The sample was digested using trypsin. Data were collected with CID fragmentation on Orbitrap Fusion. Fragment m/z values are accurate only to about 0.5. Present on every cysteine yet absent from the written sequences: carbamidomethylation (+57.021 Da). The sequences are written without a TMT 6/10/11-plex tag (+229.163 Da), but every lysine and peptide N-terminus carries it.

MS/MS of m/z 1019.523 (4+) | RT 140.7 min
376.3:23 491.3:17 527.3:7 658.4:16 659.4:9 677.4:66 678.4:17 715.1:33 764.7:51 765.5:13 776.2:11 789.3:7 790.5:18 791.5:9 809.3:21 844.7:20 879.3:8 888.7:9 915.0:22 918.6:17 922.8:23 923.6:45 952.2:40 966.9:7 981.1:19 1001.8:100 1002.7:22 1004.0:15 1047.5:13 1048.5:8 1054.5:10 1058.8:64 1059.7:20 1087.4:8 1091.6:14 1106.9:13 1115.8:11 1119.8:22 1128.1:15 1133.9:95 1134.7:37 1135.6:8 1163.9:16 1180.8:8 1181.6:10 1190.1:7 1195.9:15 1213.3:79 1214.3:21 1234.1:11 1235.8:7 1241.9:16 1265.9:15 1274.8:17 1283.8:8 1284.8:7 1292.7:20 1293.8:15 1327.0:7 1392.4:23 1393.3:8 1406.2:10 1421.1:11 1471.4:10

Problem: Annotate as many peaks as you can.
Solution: 376.3 is y1 +K | 491.3 is y2 +D | 677.4 is y3 +W | 790.5 is y4 +I | 918.6 is y5 +Q | 1047.5 is y6 +E | 1235.8 is y8 +TS | 1292.7 is y9 +G | 1087.4 is y18(2+) | 1115.8 is y19(2+) +G | 527.3 is b8(2+) | 658.4 is b10(2+) +DF | 715.1 is b11(2+) +L | 764.7 is b12(2+) +V | 844.7 is b13(2+) +C | 923.6 is b15(2+) +SA | 952.2 is b16(2+) +G | 1001.8 is b17(2+) +V | 1058.8 is b18(2+) +N | 1163.9 is b20(2+) +PL | 1213.3 is b21(2+) +V | 1241.9 is b22(2+) +G | 1392.4 is b25(2+) +STL | 1421.1 is b26(2+) +G | 1471.4 is b27(2+) +T | 1106.9 is y19-18(2+) or b19(2+) | 1274.8 is y22(2+) or y9-18 | 678.4 is y3 13C | 791.5 is y4 13C | 1048.5 is y6 13C | 1293.8 is y9 13C

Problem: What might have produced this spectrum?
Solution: ALEHCGGVDFLVCSAGVNPLVGSTLGTSEQIWDK - 0.99

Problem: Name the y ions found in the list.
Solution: y1, y2, y3, y4, y5, y6, y8, y9, y18 and y19.

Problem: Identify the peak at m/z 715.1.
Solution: It is b11(2+) at m/z 715.1: the first 11 residues (ALEHCGGVDFL), charge 2+.

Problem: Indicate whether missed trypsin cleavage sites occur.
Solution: Zero missed sites.